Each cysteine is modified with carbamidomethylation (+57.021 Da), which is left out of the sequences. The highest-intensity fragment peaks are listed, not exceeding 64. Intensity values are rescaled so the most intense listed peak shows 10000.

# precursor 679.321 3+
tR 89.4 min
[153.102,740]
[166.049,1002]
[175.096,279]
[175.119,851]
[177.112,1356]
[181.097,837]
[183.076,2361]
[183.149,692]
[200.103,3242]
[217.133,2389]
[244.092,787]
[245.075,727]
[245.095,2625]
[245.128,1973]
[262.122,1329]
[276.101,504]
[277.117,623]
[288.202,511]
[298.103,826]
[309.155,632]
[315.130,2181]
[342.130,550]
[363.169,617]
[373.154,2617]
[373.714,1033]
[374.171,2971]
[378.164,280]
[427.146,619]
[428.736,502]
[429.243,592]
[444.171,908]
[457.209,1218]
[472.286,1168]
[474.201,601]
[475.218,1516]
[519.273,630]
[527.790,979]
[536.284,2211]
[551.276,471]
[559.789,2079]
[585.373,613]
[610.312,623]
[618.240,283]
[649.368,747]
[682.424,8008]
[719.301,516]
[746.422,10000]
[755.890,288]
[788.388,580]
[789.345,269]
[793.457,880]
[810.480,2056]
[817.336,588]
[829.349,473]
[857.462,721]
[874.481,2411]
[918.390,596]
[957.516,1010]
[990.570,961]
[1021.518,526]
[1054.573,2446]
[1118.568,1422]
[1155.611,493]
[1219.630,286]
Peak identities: 175.119 [y_1+], 183.076 [b_2-NH3+], 200.103 [b_2+], 217.133 [int(PF-CO)], 244.092 [int(QD)], 245.075 [int(DE)], 245.095 [int(PM[Oxidation])], 245.128 [int(PF)], 276.101 [int(M[Oxidation]Q)], 277.117 [int(FE)], 288.202 [y_2+], 298.103 [b_3-NH3+], 315.130 [b_3+], 342.130 [int(DEP)], 373.154 [int(PM[Oxidation]Q)], 373.714 [y_6++], 374.171 [int(EPF)], 378.164 [int(FET)], 427.146 [b_4-NH3+], 428.736 [y_7-H2O++], 444.171 [b_4+], 472.286 [y_4-CH4SO+], 474.201 [int(TPM[Oxidation]Q)], 475.218 [int(PFET)], 527.790 [y_9-CH4SO++], 536.284 [y_4+], 551.276 [y_9-NH3++], 559.789 [y_9++], 585.373 [y_5-CH4SO+], 610.312 [y_10++], 649.368 [y_5+], 682.424 [y_6-CH4SO+], 719.301 [int(PFETPM[Oxidation])], 746.422 [y_6+], 788.388 [y_13-NH3++], 789.345 [a_7+], 810.480 [y_7-CH4SO+], 817.336 [b_7+], 857.462 [y_7-NH3+], 874.481 [y_7+], 918.390 [b_8+], 957.516 [y_8-CH4SO+], 1021.518 [y_8+], 1054.573 [y_9-CH4SO+], 1118.568 [y_9+], 1155.611 [y_10-CH4SO+]
Top hit: AQDEPFETPM[Oxidation]QPITM[Oxidation]LR (firm)
Explained intensity: 85% | Cleavages seen: 12 of 16 | Protein: Uncharacterized protein (CHLRE_04g218100v5, A8ISN1) | Position in protein: 157-173 | Taxon: Chlamydomonas reinhardtii | Observed mass: 2034.941 Da | Stretches of unproven order: A1-Q2, P5-E7, T14-M15

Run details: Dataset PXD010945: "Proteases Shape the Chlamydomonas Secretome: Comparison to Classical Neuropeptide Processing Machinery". Sample origin: Chlamydomonas reinhardtii. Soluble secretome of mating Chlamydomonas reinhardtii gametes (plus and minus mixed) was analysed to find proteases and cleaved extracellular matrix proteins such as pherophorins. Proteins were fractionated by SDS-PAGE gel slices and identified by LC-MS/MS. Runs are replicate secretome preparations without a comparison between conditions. Sample details: material: soluble secretome of mating gametes; extract: SDS-PAGE gel slice, tryptic digest. Protein digestion was performed with trypsin. Note that the instrument was Orbitrap Fusion.